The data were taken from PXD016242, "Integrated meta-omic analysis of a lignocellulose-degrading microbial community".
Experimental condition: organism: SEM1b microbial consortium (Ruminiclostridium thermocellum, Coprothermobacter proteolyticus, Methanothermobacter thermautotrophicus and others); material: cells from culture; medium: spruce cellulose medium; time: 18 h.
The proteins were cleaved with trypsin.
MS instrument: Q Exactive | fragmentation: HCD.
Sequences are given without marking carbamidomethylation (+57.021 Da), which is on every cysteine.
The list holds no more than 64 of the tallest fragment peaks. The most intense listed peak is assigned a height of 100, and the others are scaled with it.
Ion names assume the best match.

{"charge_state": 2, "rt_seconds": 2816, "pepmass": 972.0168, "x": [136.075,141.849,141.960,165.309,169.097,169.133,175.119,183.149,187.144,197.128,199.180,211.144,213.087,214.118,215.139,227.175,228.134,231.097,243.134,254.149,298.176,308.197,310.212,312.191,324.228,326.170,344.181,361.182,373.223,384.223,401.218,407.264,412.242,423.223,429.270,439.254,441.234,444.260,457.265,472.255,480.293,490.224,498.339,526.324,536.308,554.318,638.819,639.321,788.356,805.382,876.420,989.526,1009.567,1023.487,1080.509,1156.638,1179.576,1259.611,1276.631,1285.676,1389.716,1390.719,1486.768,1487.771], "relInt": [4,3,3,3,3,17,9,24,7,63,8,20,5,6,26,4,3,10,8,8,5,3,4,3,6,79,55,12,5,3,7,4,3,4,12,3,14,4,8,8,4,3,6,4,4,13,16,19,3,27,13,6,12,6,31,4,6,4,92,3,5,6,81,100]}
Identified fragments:
- 175.119: y1 +R
- 361.182: y3 +GE
- 490.224: y4 +E
- 805.382: y7 +PAF
- 876.420: y8 +A
- 1023.487: y9 +F
- 1080.509: y10 +G
- 1179.576: y11 +V
- 1276.631: y12 +P
- 638.819: y12(2+)
- 1389.716: y13 +I
- 1486.768: y14 +P
- 215.139: b2 +IT
- 344.181: b3 +E
- 457.265: b4 +I
- 554.318: b5 +P
- 788.356: y7-17
- 1259.611: y12-17
- 197.128: b2-18
- 326.170: b3-18
- 439.254: b4-18
- 536.308: b5-18
- 187.144: a2
- 429.270: a4
- 526.324: a5
- 169.097: internal AP
- 183.149: internal IP-28
- 211.144: internal IP
- 213.087: internal TE-18
- 231.097: internal TE
- 243.134: internal EI
- 254.149: internal PVG
- 308.197: internal PIP
- 310.212: internal IPV
- 324.228: internal IPI
- 401.218: internal PVGF
- 407.264: internal PIPV
- 441.234: internal TEIP
- 472.255: internal PVGFA
- 639.321: y12(2+) iso1
- 1390.719: y13 iso1
- 1487.771: y14 iso1
First choice: ITEIPIPVGFAPAFEGER
Match probability: 0.99
Runners-up: n/a
Monoisotopic mass: 1942.0200 Da
Precursor error: -0.5 ppm
Bond coverage: 13 of 17
From protein: CO-methylating acetyl-CoA synthase (TEPIRE1_0613, F4LVQ2)
Residues: 292-309
Taxon: Tepidanaerobacter acetatoxydans
Stretches of unproven order: I1-T2, P12-F14, G16-E17